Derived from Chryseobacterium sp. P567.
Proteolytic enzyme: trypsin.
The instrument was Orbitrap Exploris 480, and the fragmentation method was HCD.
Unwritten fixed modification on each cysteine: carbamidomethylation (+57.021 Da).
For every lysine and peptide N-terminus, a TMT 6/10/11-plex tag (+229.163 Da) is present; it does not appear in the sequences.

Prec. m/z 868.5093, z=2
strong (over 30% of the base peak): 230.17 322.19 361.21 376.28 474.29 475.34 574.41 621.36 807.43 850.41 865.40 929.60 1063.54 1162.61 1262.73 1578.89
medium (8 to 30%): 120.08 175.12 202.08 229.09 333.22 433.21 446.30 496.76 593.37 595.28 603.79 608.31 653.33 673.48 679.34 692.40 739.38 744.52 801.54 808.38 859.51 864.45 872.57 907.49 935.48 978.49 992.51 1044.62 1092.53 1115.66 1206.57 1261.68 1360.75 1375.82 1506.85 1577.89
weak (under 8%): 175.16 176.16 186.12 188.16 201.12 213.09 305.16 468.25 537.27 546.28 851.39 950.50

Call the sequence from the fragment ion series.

Neutral mass 1735.004 Da (precursor m/z 868.5093, 2+).

y ladder from the C-terminus, baseline water + proton = 19.018:
y1 376.28: +357.26 = K(+229.16)
y2 475.34: +99.06 = V
y3 574.41: +99.07 = V
y4 673.48: +99.07 = V
y5 744.52: +71.04 = A
y6 801.54: +57.02 = G
y7 872.57: +71.03 = A
y8 929.60: +57.03 = G
y9 1044.62: +115.02 = D
y10 1115.66: +71.04 = A
y11 1262.73: +147.07 = F
y12 1375.82: +113.09 = L/I
MH+ - last y ion: 360.19 = M with the terminal +229.16

b ions in order from the N-terminus, measured from a proton (1.007):
b1 361.21: +360.20 = M with the terminal +229.16
b2 474.29: +113.08 = L/I
b3 621.36: +147.07 = F
b4 692.40: +71.04 = A
b5 807.43: +115.03 = D
b6 864.45: +57.02 = G
b7 935.48: +71.03 = A
b8 992.51: +57.03 = G
b9 1063.54: +71.03 = A
b10 1162.61: +99.07 = V
b11 1261.68: +99.07 = V
b12 1360.75: +99.07 = V
Mass difference, last b ion to MH+ minus H2O: 357.25 = K(+229.16)

For the matched peptide, MIFADGAGAVVVK, the calculated mass is 1735.011 Da. Caveat: nothing in these steps tells L from I.

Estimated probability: 99%
What each peak is:
ion	m/z
y1+ +K	376.28
y2+ +V	475.34
y3+ +V	574.41
y4+ +V	673.48
y5+ +A	744.52
y6+ +G	801.54
y7+ +A	872.57
y8+ +G	929.60
y9+ +D	1044.62
y10+ +A	1115.66
y11+ +F	1262.73
y12+ +I	1375.82
b1+ +M	361.21
b2+ +I	474.29
b3+ +F	621.36
b4+ +A	692.40
b5+ +D	807.43
b6+ +G	864.45
b7+ +A	935.48
b8+ +G	992.51
b9+ +A	1063.54
b10+ +V	1162.61
b11+ +V	1261.68
b12+ +V	1360.75
a1+	333.22
a2+	446.30
a3+	593.37
a7+	907.49
precursor-H2O++	859.51
immonium F	120.08
whole tag	230.17